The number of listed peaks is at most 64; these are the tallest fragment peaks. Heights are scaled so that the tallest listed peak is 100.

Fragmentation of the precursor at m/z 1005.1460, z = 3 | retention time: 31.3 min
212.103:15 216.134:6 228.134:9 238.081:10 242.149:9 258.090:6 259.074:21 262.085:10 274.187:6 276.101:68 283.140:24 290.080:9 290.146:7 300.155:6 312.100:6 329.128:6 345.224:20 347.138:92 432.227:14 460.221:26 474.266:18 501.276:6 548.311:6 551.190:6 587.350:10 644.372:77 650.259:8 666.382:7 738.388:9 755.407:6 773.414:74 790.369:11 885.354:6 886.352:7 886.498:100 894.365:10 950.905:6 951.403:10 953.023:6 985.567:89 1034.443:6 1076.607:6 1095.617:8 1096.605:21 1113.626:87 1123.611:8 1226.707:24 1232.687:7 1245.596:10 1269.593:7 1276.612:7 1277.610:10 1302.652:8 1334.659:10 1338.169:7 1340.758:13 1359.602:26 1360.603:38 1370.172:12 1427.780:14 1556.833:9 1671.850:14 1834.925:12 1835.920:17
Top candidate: M(+15.99)QAINNEM(+15.99)SKYDESNIQVLEGLEAVR [almost certain]
Modifications: oxidation on M1 and oxidation on M8
Monoisotopic mass: 3012.4169 Da
Mass error: -0.2 ppm
Matched intensity: 79%
Cleavages seen: 18 of 25
Protein match: DNA gyrase subunit B (gyrB, A3DHZ9)
Organism: Acetivibrio thermocellus
Neutral mass: 3012.416 Da
Identified fragments:
212.103 15 b2-CH4SO
216.134 6 SK internal
228.134 9 IN internal
238.081 10 ?
242.149 9 IQ internal
258.090 6 b2-H2O
259.074 21 b2-NH3
262.085 10 ?
274.187 6 y2
276.101 68 b2
283.140 24 b3-CH4SO
290.080 9 ?
290.146 7 ?
300.155 6 LEG internal
312.100 6 ?
329.128 6 b3-H2O
345.224 20 y3
347.138 92 b3
432.227 14 a4
460.221 26 b4
474.266 18 y4
501.276 6 ?
548.311 6 y10-H2O^2+
551.190 6 ?
587.350 10 y5
644.372 77 y6
650.259 8 ?
666.382 7 ?
738.388 9 ?
755.407 6 y7-H2O
773.414 74 y7
790.369 11 ?
885.354 6 b15-H2O^2+
886.352 7 ?
886.498 100 y8
894.365 10 b15^2+
950.905 6 b16^2+
951.403 10 b16^2+ 13C
953.023 6 ?
985.567 89 y9
1034.443 6 ?
1076.607 6 ?
1095.617 8 y10-H2O
1096.605 21 y10-NH3
1113.626 87 y10
1123.611 8 ?
1226.707 24 y11
1232.687 7 ?
1245.596 10 ?
1269.593 7 ?
1276.612 7 ?
1277.610 10 y22^2+
1302.652 8 ?
1334.659 10 ?
1338.169 7 ?
1340.758 13 y12
1359.602 26 ?
1360.603 38 ?
1370.172 12 ?
1427.780 14 y13
1556.833 9 y14
1671.850 14 y15
1834.925 12 y16
1835.920 17 y16 13C

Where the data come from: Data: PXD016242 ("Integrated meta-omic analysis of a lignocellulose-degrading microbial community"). Recorded for this sample: organism: SEM1b microbial consortium (Ruminiclostridium thermocellum, Coprothermobacter proteolyticus, Methanothermobacter thermautotrophicus and others); material: cells from culture; medium: spruce cellulose medium; time: 13 h. Digestion: trypsin. Tandem mass spectra were obtained on Q Exactive by means of HCD fragmentation.